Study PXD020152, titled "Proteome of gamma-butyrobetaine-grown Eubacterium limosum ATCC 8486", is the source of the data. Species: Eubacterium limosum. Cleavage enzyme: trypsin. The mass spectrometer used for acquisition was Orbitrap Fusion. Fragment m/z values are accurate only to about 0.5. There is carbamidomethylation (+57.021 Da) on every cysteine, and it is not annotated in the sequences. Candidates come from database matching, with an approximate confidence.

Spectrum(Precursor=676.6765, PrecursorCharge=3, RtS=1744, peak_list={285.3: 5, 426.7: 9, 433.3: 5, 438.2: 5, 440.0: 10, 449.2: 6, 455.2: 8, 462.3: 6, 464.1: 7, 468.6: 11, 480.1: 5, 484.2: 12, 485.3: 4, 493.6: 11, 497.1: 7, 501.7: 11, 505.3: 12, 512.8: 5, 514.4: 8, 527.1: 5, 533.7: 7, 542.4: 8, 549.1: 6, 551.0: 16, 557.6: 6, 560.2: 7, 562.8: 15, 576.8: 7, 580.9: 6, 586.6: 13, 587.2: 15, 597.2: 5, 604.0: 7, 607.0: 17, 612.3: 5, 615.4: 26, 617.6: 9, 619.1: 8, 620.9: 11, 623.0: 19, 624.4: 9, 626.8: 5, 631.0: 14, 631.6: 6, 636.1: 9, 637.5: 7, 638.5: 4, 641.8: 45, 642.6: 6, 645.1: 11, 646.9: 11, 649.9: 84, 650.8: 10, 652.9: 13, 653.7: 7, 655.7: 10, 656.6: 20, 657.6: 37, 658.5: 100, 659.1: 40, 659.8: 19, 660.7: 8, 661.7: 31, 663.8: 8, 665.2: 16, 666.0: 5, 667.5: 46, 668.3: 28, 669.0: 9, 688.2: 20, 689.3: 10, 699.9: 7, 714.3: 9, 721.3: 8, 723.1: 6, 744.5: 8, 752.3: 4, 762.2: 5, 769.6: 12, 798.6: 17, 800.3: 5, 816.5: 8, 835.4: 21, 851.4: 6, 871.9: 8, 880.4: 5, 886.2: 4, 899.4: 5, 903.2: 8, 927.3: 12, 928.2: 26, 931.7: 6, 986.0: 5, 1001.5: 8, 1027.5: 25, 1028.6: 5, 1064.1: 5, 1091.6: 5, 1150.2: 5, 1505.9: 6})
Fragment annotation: {"y5": 587.2, "y6": 688.2, "y7": 816.5, "y9": 1001.5, "y9^2": 501.7, "y10^2": 551.0, "y11^2": 586.6, "y18^2": 986.0, "y18^3": 657.6, "b4": 449.2, "b7": 800.3, "b9": 928.2, "b10": 1027.5, "b10^2": 514.4, "b12^2": 607.0, "b14^2": 721.3, "b16^2": 835.4, "y4-NH3": 455.2, "b10-H2O^2": 505.3, "b13-H2O^2": 661.7, "b18^2 or y8-NH3": 927.3, "y6 13C": 689.3, "b10 13C": 1028.6}
Proposed peptides:
1. GYDLHVDGAVGQQTDLAIR	0.99
PTMs: none; Chemical formula: C87H138N26O30; Theoretical neutral mass: 2027.0072 Da; Matched intensity: 26%; Cleavages seen: 10 of 18; Observed mass: 2027.008 Da; Residues the ladder does not order: Y2-L4, H5-D7, G11-Q12, D15-L16, A17-R19